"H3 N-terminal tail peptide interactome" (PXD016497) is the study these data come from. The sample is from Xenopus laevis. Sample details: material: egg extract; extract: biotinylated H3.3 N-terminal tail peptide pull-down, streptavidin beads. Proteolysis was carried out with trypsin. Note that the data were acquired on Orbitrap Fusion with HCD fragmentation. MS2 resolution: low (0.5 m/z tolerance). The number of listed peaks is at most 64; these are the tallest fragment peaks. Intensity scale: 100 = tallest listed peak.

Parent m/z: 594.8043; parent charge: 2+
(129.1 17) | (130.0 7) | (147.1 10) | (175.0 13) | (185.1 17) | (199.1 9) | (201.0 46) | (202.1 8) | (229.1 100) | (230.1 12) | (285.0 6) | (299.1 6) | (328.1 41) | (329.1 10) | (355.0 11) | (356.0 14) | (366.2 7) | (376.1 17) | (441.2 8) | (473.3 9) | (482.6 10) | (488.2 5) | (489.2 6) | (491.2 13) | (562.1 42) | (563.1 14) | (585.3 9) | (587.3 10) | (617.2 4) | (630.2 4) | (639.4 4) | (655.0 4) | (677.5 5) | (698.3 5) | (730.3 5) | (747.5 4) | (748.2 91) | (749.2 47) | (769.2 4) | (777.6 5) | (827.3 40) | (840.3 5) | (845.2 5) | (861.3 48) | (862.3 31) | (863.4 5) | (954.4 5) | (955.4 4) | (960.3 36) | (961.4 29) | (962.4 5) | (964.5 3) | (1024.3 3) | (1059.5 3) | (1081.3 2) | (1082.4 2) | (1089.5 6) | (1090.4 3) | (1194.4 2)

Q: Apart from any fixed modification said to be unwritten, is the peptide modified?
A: No, nothing to report.

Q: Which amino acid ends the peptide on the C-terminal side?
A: Arginine (R)

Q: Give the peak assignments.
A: y1 +R = 175.0; y3 +NS = 376.1; y4 +D = 491.2; y5 +A = 562.1; y6 +W = 748.2; y7 +I = 861.3; y8 +V = 960.3; y9 +E = 1089.5; b2 +VE = 229.1; b3 +V = 328.1; b4 +I = 441.2; b6 +WA = 698.3; y6-H2O = 730.3; a2 = 201.0; y5 13C = 563.1; y6 13C = 749.2; y7 13C = 862.3; y9 13C = 1090.4

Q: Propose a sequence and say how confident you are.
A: VEVIWADNSR
Posterior probability: 99%

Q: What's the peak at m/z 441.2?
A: That's b4 at m/z 441.2, in other words the first 4 residues (VEVI), charge 1+.

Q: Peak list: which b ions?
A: b2, b3, b4 and b6.

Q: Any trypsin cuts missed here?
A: Zero.

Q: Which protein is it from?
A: (E3-independent) E2 ubiquitin-conjugating enzyme (XELAEV_18044094mg, A0A974BYU7), residues 806 to 815; number of other genes with the same peptide: 4.